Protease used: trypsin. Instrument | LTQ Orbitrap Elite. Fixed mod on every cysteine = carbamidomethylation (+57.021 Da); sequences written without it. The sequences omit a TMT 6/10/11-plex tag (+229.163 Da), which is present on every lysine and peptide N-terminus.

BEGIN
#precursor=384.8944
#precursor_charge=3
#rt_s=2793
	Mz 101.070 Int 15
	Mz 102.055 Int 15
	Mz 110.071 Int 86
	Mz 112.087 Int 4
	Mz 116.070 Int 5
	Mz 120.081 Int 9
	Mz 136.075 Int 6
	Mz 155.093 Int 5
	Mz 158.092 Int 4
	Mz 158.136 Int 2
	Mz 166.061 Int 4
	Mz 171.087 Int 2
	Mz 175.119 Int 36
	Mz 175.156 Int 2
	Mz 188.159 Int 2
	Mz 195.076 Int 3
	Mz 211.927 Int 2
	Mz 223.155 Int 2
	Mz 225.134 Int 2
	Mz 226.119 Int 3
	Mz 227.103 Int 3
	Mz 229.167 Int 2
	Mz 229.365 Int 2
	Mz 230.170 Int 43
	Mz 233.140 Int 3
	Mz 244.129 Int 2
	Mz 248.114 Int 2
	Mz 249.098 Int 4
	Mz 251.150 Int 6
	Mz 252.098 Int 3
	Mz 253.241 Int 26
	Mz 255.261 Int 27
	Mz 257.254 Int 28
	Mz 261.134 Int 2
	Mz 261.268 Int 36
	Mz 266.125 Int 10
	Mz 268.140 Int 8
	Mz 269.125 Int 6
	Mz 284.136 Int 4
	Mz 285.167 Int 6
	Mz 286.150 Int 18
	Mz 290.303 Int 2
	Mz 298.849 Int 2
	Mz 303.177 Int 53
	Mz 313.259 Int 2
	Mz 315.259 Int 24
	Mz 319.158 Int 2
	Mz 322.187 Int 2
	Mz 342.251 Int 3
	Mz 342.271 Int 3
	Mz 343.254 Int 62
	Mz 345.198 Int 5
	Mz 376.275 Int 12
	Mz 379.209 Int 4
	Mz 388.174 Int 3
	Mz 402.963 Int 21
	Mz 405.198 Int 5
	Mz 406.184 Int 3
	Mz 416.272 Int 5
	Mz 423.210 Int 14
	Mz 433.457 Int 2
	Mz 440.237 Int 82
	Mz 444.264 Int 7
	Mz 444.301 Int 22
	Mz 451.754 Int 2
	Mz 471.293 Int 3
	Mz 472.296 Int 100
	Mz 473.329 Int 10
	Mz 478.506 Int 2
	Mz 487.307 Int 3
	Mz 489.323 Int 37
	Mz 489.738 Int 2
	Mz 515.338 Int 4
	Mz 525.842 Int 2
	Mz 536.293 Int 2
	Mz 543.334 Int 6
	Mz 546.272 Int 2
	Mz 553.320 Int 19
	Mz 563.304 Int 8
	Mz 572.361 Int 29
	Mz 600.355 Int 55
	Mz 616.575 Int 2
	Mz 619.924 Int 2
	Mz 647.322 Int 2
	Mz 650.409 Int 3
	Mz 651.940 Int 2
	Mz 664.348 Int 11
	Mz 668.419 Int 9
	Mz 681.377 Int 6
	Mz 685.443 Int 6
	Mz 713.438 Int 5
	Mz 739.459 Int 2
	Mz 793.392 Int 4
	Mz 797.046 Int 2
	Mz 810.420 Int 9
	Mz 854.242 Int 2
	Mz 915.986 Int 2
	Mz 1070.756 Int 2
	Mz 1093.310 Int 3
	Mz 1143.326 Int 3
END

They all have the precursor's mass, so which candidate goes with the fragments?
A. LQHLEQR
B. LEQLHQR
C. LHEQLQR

Option B: LEQLHQR. Match counts for b and y ions: 4 for A, 10 for B and 4 for C.

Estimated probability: 0.99
Explained peaks:
y_1	175.119
y_2	303.177
y_3	440.237
y_4	553.320
y_5	681.377
y_6	810.420
b_1	343.254
b_2	472.296
b_3	600.355
b_4	713.438
y_1-NH3	158.092
y_2-H2O	285.167
y_2-NH3	286.150
y_3-NH3	423.210
y_4-NH3	536.293
y_5-NH3	664.348
y_6-NH3	793.392
a_1	315.259
a_2	444.301
a_3	572.361
a_4	685.443
internal-LH-CO	223.155
internal-LH	251.150
internal-HQ	266.125
internal-QLH	379.209
immonium Q	101.070
immonium E	102.055
immonium H	110.071
immonium R-NH3	112.087
whole tag	230.170